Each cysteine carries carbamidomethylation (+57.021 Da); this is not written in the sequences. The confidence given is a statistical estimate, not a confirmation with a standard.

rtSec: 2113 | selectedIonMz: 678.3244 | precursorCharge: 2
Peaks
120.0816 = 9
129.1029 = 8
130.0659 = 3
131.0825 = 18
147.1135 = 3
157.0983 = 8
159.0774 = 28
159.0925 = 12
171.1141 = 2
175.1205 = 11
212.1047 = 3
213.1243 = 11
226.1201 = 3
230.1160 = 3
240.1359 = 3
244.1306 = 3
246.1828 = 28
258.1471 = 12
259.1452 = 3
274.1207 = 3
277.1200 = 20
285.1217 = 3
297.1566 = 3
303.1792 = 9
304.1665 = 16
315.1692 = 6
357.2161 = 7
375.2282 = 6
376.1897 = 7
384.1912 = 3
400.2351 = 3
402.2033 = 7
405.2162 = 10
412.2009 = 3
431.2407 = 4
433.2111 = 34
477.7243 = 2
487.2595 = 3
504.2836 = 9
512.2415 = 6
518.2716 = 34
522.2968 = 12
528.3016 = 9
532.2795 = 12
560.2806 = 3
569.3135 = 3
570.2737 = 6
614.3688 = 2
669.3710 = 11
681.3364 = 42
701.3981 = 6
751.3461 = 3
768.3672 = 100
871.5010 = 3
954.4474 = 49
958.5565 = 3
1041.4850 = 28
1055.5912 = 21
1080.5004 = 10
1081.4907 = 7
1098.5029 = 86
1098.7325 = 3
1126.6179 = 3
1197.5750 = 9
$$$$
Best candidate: SAVGSWSYSQQR
Confidence in the match: very strong, 99%
Molecular formula: C58H86N18O20
Calculated monoisotopic mass: 1354.6266 Da
Error: +5.7 ppm
Share of listed intensity explained: 65%
Bond coverage: 10 of 11
Neutral mass: 1354.634 Da
Order taken from the database: S1-A2
Assignments: 175.1205 y1+; 303.1792 y2+; 431.2407 y3+; 518.2716 y4+; 681.3364 y5+; 768.3672 y6+; 954.4474 y7+; 477.7243 y7++; 1041.4850 y8+; 1098.5029 y9+; 1197.5750 y10+; 159.0774 b2+; 258.1471 b3+; 315.1692 b4+; 402.2033 b5+; 751.3461 y6-NH3+; 512.2415 y8-H2O++; 1080.5004 y9-H2O+; 240.1359 b3-H2O+; 297.1566 b4-H2O+; 384.1912 b5-H2O+; 570.2737 b6-H2O+; 131.0825 a2+; 129.1029 internal VG-CO; 157.0983 internal VG; 171.1141 internal AV; 226.1201 internal VGS-H2O; 244.1306 internal VGS; 274.1207 internal SW; 159.0925 immonium W

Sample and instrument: The origin of the sample is Homo sapiens. Frag. method: HCD.